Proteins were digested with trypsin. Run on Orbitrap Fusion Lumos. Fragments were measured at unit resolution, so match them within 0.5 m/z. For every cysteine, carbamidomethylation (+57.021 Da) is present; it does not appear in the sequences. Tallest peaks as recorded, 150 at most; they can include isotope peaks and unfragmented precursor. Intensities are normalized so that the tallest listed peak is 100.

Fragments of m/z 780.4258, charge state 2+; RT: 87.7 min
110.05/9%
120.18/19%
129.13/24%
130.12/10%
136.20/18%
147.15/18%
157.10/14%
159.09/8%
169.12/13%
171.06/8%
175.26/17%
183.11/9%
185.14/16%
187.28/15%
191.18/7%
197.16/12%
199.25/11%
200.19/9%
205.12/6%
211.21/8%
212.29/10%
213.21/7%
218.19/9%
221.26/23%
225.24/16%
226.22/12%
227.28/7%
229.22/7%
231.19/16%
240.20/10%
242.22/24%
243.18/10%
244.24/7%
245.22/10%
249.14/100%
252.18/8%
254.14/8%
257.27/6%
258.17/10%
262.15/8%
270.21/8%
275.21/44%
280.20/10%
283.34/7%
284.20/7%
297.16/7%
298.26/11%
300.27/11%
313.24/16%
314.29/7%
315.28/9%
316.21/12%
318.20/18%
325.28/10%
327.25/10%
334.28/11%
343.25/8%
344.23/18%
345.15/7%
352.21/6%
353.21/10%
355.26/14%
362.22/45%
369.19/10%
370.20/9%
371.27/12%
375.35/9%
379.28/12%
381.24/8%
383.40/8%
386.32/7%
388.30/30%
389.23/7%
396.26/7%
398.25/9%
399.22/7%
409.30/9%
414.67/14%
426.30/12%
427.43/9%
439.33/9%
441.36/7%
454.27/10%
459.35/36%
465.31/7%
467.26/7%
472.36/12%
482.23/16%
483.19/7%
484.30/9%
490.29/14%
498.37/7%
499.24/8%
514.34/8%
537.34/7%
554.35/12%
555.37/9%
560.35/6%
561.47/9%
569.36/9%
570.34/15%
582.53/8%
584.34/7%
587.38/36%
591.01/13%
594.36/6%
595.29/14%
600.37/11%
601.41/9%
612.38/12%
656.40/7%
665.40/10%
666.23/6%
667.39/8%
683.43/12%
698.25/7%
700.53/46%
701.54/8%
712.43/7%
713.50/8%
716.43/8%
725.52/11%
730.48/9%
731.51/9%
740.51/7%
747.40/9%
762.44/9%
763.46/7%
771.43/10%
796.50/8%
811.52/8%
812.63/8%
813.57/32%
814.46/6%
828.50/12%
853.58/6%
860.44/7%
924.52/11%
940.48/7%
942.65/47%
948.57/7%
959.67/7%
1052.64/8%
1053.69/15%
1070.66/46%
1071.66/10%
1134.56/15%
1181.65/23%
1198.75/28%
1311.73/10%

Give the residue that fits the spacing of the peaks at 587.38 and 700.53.
The interval measures 113.15 and matches leucine or isoleucine (L/I), residue mass 113.08.

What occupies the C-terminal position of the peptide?
Lysine [K].

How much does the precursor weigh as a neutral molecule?
The m/z less the proton mass (1.00728), all multiplied by 2, is 1558.837 Da.

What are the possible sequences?
* M(+15.99)TLQQEIIQALGAK	confident, 99%

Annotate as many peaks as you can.
249.14 b2, 942.65 y9, 1070.66 y10, 700.53 y7, 362.22 b3, 275.21 y3, 459.35 y5, 587.38 y6, 813.57 y8, 388.30 y4, 1198.75 y11, 129.13 y1-H2O, 1181.65 y11-NH3, 120.18 a1, 344.23 b3-H2O, 147.15 y1, 231.19 b2-H2O, 570.34 y6-NH3, 490.29 b4, 683.43 y7-NH3, 371.27 y4-NH3, 334.28 a3, 600.37 b5-H2O, 771.43 precursor-H2O++, 1071.66 y10 isotope, 258.17 y3-NH3, 1311.73 y12, 218.19 y2, 747.40 b6, 569.36 y6-H2O, 1052.64 y10-H2O, 796.50 y8-NH3, 701.54 y7 isotope, 860.44 b7, 389.23 y4 isotope, 441.36 y5-H2O, 656.40 y12++, 257.27 y3-H2O, 814.46 y8 isotope

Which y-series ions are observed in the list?
y1, y2, y3, y4, y5, y6, y7, y8, y9, y10, y11 and y12.